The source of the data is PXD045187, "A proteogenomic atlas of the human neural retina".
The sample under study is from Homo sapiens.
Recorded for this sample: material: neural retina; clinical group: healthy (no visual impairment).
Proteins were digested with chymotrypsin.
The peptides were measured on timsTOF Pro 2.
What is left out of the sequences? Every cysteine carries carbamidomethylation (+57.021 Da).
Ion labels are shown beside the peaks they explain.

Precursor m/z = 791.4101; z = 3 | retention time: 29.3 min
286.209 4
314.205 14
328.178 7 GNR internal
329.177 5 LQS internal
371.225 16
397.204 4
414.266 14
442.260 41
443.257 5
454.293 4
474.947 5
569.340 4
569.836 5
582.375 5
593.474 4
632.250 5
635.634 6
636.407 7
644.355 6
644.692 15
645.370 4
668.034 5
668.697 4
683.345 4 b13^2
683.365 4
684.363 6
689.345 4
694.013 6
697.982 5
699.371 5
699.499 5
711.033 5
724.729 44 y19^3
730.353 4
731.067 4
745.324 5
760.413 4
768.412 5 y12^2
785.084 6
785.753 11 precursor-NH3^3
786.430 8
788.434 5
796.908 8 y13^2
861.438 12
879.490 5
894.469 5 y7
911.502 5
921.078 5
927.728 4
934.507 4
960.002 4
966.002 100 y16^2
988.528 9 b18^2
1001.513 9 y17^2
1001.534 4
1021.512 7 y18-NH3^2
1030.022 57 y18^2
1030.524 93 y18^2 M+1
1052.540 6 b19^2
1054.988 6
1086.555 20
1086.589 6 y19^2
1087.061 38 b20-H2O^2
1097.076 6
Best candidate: AEIGAPIQGNREELVERLQSY, very high
Modified residues: none | Error: -2.0 ppm | Source protein: Splicing factor 3B subunit 2 (SF3B2, Q13435) | Observed mass: 2371.208 Da | Order taken from the database: A1-E2, P6-Q8, N10-E13, V15-L18, S20-Y21